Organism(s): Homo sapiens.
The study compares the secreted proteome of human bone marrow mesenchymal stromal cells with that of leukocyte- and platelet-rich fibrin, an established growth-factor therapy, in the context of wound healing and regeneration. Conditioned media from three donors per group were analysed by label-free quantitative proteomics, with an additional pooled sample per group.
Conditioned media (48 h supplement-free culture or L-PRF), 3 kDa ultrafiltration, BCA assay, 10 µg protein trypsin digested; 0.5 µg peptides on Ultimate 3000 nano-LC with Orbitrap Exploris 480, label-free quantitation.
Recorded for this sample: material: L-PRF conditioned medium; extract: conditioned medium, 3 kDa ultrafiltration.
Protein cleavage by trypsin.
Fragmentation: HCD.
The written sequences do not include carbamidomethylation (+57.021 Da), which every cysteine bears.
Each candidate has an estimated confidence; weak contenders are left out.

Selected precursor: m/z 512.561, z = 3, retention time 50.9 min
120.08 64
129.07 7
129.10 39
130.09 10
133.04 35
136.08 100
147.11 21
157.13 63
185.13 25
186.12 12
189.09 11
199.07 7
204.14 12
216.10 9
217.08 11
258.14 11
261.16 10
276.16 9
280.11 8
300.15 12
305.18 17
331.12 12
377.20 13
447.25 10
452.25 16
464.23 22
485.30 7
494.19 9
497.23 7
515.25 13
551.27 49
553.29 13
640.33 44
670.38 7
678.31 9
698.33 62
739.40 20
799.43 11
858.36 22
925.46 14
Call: ALDTNYCFSSTEK [secure, 99%]
Calculated mass: 1534.6610 Da; Backbone bonds with an ion: 10 of 12; Species: Homo sapiens; Observed mass: 1534.661 Da; Residues whose order the peaks leave open: A1-L2, T4-N5
Fragment matches:
120.08,immonium F
129.10,y1-18
130.09,y1-17
133.04,immonium C(cam)
136.08,immonium Y
147.11,y1
157.13,a2
185.13,b2
189.09,internal-ST
199.07,internal-DT-18
216.10,internal-TN
217.08,internal-DT
258.14,y2-18
276.16,y2
300.15,b3
331.12,internal-DTN
377.20,y3
464.23,y4
494.19,internal-DTNY
497.23,b5-18
515.25,b5
551.27,y5
678.31,b6
698.33,y6
858.36,y7
Looks chimeric with: GKLSVQGEVSTFTGK (3+, m/z 513.28): b2 186.12, y2 204.14, y3 305.18, y4 452.25, y5 553.29, y6 640.33, b7 670.38, y7 739.40, b8 799.43, y9 925.46